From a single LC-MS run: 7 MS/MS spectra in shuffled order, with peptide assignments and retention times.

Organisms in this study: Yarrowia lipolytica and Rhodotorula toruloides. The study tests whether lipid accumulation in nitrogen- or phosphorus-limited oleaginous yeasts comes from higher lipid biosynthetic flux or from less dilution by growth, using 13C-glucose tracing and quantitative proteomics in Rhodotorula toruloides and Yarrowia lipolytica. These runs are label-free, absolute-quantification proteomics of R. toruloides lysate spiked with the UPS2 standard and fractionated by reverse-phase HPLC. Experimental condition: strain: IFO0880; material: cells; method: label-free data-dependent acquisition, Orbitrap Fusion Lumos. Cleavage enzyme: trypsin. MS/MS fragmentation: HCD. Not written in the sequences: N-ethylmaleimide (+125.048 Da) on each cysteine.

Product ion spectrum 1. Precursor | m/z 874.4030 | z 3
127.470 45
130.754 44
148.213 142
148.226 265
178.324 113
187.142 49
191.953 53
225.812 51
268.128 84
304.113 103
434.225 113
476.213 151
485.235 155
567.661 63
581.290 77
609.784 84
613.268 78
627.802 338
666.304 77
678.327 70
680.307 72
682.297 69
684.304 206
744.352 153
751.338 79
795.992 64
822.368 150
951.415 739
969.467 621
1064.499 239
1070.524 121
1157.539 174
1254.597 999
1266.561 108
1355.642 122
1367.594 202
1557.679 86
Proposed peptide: AAPHTSDAAEISDTPSTPQYFSAEK
Match confidence: 0.99
Peak labels: y4 at 434.225, y5 at 581.290, y6 at 744.352, y8 at 969.467, y8++ at 485.235, y9 at 1070.524, y10 at 1157.539, y11 at 1254.597, y11++ at 627.802, y12 at 1355.642, y12++ at 678.327, y14 at 1557.679, b7 at 680.307, b8 at 751.338, b9 at 822.368, b10 at 951.415, b10++ at 476.213, b11 at 1064.499, b13 at 1266.561, b14 at 1367.594, b14++ at 684.304, internal TSD at 304.113
RT: 49.0 min

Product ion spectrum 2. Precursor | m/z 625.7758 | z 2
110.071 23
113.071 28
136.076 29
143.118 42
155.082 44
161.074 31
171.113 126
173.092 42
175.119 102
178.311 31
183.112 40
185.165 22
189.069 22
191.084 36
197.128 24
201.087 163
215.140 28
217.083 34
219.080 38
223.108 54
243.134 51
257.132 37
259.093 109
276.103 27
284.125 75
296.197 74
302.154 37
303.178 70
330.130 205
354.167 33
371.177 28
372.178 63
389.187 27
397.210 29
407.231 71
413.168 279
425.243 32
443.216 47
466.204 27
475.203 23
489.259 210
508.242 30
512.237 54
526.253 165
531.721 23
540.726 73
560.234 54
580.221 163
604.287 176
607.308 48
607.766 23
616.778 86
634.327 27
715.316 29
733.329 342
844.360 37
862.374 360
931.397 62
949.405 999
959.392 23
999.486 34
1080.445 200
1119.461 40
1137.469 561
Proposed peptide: LGMSEEDWQR
Match confidence: 0.99
Peak labels: y1 at 175.119, y2 at 303.178, y3 at 489.259, y4 at 604.287, y5 at 733.329, y6 at 862.374, y7 at 949.405, y7++ at 475.203, y8 at 1080.445, y8++ at 540.726, y9 at 1137.469, b2 at 171.113, b3 at 302.154, b4 at 389.187, y5-H2O at 715.316, y6-H2O at 844.360, y7-H2O at 931.397, y7-H2O++ at 466.204, y8-H2O++ at 531.721, y9-H2O at 1119.461, y9-H2O++ at 560.234, b4-H2O at 371.177, a2 at 143.118, precursor-H2O++ at 616.778, internal GM-CO at 161.074, internal GM at 189.069, internal MS-CO at 191.084, internal SE at 217.083, internal MS at 219.080, internal EE at 259.093, internal GMS at 276.103
RT: 44.3 min

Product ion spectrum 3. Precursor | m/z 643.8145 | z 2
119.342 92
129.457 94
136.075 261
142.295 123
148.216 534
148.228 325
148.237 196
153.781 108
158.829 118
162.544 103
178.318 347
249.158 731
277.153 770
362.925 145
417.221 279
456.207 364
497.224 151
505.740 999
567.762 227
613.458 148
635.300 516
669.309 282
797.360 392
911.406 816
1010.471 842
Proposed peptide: YIVNGAHDQNR
Match confidence: 0.99
Peak labels: y3 at 417.221, y5 at 669.309, y7 at 797.360, y8 at 911.406, y8++ at 456.207, y9 at 1010.471, y9++ at 505.740, b2 at 277.153, y9-NH3++ at 497.224, a2 at 249.158, precursor-NH3++ at 635.300, immonium Y at 136.075
RT: 17.6 min

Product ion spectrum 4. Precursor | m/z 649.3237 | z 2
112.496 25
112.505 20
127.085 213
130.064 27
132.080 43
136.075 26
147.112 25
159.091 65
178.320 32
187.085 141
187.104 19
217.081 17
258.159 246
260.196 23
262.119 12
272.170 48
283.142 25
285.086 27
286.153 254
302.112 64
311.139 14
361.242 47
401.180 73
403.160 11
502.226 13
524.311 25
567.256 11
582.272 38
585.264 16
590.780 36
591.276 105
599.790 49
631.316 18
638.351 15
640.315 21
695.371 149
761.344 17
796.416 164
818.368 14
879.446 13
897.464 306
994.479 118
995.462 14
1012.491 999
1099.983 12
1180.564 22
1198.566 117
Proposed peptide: VWDTTGNYTLK
Match confidence: 0.99
Peak labels: y1 at 147.112, y2 at 260.196, y3 at 361.242, y4 at 524.311, y5 at 638.351, y6 at 695.371, y7 at 796.416, y8 at 897.464, y9 at 1012.491, y10 at 1198.566, y10++ at 599.790, b2 at 286.153, b3 at 401.180, b4 at 502.226, y8-H2O at 879.446, y9-H2O at 994.479, y9-NH3 at 995.462, y10-H2O at 1180.564, y10-H2O++ at 590.780, y10-NH3++ at 591.276, b5-H2O at 585.264, a2 at 258.159, precursor-H2O++ at 640.315, internal DT at 217.081, internal WD at 302.112, internal WDT at 403.160, immonium Y at 136.075, immonium W at 159.091
RT: 48.8 min

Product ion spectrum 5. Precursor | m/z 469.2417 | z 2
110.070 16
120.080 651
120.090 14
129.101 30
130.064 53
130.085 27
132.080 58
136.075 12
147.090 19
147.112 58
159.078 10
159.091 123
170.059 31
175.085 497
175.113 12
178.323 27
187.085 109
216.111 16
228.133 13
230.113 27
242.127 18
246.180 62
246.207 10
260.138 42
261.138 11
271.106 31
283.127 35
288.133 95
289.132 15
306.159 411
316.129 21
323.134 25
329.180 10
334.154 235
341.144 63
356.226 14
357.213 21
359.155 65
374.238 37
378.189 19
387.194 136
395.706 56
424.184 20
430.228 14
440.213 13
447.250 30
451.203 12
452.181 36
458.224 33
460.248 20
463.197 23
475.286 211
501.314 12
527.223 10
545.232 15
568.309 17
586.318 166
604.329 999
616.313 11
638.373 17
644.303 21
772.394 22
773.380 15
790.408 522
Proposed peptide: FWETQVK
Match confidence: 0.99
Peak labels: y1 at 147.112, y2 at 246.180, y3 at 374.238, y4 at 475.286, y5 at 604.329, y6 at 790.408, y6++ at 395.706, b2 at 334.154, b3 at 463.197, y1-H2O at 129.101, y1-NH3 at 130.085, y3-H2O at 356.226, y3-NH3 at 357.213, y5-H2O at 586.318, y6-H2O at 772.394, y6-NH3 at 773.380, y6-NH3++ at 387.194, a2 at 306.159, internal QV at 228.133, internal TQ at 230.113, internal WE-CO at 288.133, internal WE at 316.129, internal TQV at 329.180, internal ETQ-H2O at 341.144, internal ETQ at 359.155, internal ETQV at 458.224, internal WETQ at 545.232, immonium F at 120.080, immonium W at 159.091
RT: 40.8 min

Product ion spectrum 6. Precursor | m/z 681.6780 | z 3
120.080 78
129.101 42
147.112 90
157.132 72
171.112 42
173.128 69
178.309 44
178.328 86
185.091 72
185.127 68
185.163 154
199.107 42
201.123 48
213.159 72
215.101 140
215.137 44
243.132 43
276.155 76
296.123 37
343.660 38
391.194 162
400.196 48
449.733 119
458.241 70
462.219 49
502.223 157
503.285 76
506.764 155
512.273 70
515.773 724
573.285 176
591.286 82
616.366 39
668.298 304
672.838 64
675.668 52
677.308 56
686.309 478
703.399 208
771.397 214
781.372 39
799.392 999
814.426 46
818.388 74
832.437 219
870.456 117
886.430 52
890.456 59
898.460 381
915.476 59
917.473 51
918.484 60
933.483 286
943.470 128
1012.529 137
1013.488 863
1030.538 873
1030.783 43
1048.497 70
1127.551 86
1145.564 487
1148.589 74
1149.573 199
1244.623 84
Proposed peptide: DRTEPSIVDPTESINIEK
Match confidence: 0.99
Peak labels: y1 at 147.112, y2 at 276.155, y4 at 503.285, y5 at 616.366, y6 at 703.399, y7 at 832.437, y8 at 933.483, y9 at 1030.538, y9++ at 515.773, y10 at 1145.564, y10++ at 573.285, y11 at 1244.623, y14++ at 771.397, b4 at 502.223, b6 at 686.309, b6++ at 343.660, b7 at 799.392, b7++ at 400.196, b8 at 898.460, b8++ at 449.733, b9 at 1013.488, y1-H2O at 129.101, y7-H2O at 814.426, y8-H2O at 915.476, y8-H2O++ at 458.241, y9-H2O at 1012.529, y9-H2O++ at 506.764, y10-H2O at 1127.551, b6-H2O at 668.298, b7-H2O at 781.372, b7-H2O++ at 391.194, precursor-H2O+++ at 675.668, internal PT-CO at 171.112, internal SI-CO at 173.128, internal PS at 185.091, internal IV-CO at 185.163, internal PT at 199.107, internal SI at 201.123, internal IV at 213.159, internal VD at 215.101, internal IE-CO at 215.137, internal IE at 243.132, internal PSIVD at 512.273
RT: 59.8 min

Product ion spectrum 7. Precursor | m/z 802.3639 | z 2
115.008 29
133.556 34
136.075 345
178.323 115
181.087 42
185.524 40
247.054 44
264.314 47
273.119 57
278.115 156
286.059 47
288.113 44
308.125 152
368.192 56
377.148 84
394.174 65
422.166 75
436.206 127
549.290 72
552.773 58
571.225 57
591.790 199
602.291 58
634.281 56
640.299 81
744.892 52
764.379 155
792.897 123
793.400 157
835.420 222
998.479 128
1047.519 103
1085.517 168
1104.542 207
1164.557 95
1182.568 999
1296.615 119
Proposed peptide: SGYNPSYASQISDSK
Match confidence: 0.99
Peak labels: y4 at 436.206, y5 at 549.290, y7 at 764.379, y8 at 835.420, y9 at 998.479, y10 at 1085.517, y11 at 1182.568, y11++ at 591.790, y12 at 1296.615, b3 at 308.125, b4 at 422.166, y11-H2O at 1164.557, y12-NH3++ at 640.299, a4 at 394.174, internal YN at 278.115, immonium Y at 136.075
RT: 36.7 min